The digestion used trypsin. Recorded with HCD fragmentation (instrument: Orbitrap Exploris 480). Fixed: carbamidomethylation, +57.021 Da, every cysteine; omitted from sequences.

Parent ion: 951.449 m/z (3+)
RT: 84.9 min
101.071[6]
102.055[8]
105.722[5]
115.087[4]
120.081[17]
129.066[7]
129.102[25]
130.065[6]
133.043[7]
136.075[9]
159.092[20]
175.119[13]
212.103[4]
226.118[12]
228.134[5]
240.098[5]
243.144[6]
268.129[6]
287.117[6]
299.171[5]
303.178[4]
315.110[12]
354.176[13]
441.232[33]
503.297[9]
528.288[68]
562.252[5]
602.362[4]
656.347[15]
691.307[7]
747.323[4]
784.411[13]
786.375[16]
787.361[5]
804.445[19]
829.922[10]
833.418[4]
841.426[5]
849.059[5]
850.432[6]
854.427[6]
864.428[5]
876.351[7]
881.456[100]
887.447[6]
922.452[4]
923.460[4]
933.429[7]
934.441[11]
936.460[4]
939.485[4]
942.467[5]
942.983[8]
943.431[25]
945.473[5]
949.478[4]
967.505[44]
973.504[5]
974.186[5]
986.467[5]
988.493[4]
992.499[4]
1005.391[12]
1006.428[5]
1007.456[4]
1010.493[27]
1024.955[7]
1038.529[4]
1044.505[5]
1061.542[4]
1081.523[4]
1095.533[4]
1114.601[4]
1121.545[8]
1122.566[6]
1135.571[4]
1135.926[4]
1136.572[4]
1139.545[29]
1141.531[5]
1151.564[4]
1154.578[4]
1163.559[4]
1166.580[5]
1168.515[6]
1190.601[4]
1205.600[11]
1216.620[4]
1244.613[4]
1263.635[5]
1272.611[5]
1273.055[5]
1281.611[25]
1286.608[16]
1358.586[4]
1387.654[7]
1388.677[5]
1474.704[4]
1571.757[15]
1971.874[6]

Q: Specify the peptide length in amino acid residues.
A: The peptide has 25 residues.

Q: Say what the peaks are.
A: 175.119 [y1], 303.178 [y2], 528.288 [y4], 656.347 [y5], 784.411 [y6], 881.456 [y7], 441.232 [y7²⁺], 1010.493 [y8], 1139.545 [y9], 1286.608 [y10], 1387.654 [y11], 1474.704 [y12], 1571.757 [y13], 786.375 [y13²⁺], 943.431 [y16²⁺], 1024.955 [y17²⁺], 243.144 [b3], 503.297 [b5], 804.445 [b8], 967.505 [b9], 1281.611 [b12], 1971.874 [b18], 864.428 [y7-NH3], 992.499 [y8-H2O], 1121.545 [y9-H2O], 226.118 [b3-NH3], 315.110 [internal PGC], 354.176 [internal PQQ], 562.252 [internal PSTFE], 101.071 [immonium Q], 102.055 [immonium E], 120.081 [immonium F], 133.043 [immonium C(cam)], 136.075 [immonium Y]

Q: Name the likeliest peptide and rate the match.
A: GKGIFGMIYPGCPSTFEEPQQPQQR
Est. probability: 0.99